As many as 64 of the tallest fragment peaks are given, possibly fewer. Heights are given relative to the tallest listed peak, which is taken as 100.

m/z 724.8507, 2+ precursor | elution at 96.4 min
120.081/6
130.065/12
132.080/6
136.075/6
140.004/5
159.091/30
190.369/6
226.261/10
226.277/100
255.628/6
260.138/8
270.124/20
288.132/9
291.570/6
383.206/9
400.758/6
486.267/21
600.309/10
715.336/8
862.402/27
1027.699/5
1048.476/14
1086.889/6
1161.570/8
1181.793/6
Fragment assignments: {"y4": 486.267, "y5": 600.309, "y6": 715.336, "y7": 862.402, "y8": 1048.476, "y9": 1161.570, "b2": 288.132, "b2-H2O": 270.124, "b3-H2O": 383.206, "a2": 260.138, "imm(F)": 120.081, "imm(W)": 159.091}
Peptide: WTLWFDNPNQK
Match confidence: 0.99
Calculated mass: 1447.6884 Da
Precursor mass error: -1.1 ppm
Explained intensity: 48%
Backbone bonds with an ion: 6 of 10
Measured neutral mass: 1447.687 Da

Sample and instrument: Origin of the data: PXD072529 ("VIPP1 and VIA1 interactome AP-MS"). Organisms in this study: Synechocystis sp. PCC 6803 and Chlamydomonas reinhardtii. The study identifies interaction partners of the chloroplast protein VIA1 and the thylakoid remodelling factor VIPP1, using FLAG and anti-VIPP1 co-immunoprecipitation with mass spectrometry in Chlamydomonas reinhardtii under standard and high light, in wild type and via1 backgrounds, with bead-only or untagged controls. A FLAG IP of a tagged VIA1 ortholog in Synechocystis sp. PCC 6803 tests conservation. Digitonin lysis, anti-VIPP1 (Protein A Dynabeads) or anti-FLAG M2 immunoprecipitation, SDS-PAGE, in-gel reduction, alkylation and trypsin digestion; nano-LC C18 with Orbitrap Exploris 480 FAIMS DDA or Orbitrap Astral DIA. Experimental condition: extract: co-immunoprecipitation eluate, in-gel trypsin digest. Digestion: trypsin. MS/MS fragmentation: HCD.